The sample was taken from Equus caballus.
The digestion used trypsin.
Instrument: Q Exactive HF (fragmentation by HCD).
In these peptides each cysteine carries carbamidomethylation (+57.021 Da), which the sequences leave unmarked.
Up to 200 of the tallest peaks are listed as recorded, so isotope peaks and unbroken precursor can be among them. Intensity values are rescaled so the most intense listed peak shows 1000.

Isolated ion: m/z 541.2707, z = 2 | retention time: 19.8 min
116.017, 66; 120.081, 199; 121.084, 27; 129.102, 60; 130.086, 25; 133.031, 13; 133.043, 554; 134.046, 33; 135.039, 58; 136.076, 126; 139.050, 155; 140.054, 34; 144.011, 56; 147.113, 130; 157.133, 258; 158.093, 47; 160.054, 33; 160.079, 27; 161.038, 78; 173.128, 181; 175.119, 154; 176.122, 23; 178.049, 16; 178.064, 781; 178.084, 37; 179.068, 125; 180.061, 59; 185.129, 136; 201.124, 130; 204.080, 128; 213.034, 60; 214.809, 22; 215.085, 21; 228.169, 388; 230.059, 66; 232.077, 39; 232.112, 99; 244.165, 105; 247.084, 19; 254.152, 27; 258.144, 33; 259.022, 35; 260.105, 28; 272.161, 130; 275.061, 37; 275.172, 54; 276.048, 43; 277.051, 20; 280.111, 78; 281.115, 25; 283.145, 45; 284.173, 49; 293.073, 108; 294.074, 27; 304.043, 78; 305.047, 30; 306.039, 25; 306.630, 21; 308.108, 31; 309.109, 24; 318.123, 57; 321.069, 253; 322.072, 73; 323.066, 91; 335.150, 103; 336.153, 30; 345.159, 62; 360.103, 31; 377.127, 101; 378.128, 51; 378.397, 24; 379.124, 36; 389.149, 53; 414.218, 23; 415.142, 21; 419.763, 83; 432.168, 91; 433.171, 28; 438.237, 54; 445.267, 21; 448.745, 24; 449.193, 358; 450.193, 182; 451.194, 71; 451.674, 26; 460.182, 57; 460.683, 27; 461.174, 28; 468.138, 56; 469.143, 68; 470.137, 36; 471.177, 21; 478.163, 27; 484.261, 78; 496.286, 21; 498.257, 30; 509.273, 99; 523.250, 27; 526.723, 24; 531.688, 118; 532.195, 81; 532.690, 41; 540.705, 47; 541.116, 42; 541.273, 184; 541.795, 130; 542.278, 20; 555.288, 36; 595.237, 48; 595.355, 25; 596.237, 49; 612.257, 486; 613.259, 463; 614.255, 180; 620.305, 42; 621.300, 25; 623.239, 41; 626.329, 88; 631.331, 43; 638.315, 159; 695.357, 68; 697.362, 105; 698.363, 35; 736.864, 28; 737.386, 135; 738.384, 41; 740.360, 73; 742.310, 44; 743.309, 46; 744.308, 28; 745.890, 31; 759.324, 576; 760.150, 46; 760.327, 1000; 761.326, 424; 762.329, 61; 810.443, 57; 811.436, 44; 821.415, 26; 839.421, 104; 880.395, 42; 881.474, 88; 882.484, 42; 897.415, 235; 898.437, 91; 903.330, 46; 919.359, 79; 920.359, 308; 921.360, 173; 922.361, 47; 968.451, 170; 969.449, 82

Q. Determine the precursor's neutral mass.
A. Applying (m/z − 1.00728) × 2 yields 1080.527 Da.

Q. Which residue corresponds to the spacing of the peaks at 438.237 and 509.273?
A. Taking the difference yields 71.036, in agreement with alanine (A), residue mass 71.037.

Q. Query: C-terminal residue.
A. Lysine, i.e. K.

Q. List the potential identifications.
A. IACVEAYQK
Probability correct: 99%

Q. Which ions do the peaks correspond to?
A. {"133.043": "Imm-C(cam)", "157.133": "a2", "897.415": "y7", "541.273": "precursor 2+", "968.451": "y8", "638.315": "y5", "185.129": "b2", "737.386": "y6", "147.113": "y1", "136.076": "Imm-Y", "509.273": "y4", "969.449": "y8 isotope", "345.159": "b3", "129.102": "y1-H2O", "275.172": "y2", "438.237": "y3", "620.305": "y5-H2O", "880.395": "y7-NH3", "738.384": "y6 isotope", "258.144": "y2-NH3", "134.046": "Imm-C(cam) isotope", "130.086": "y1-NH3"}

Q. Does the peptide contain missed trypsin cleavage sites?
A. Count: 0.

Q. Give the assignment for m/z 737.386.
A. The signal at m/z 737.386 corresponds to y6, namely the last 6 residues (VEAYQK), charge 1+.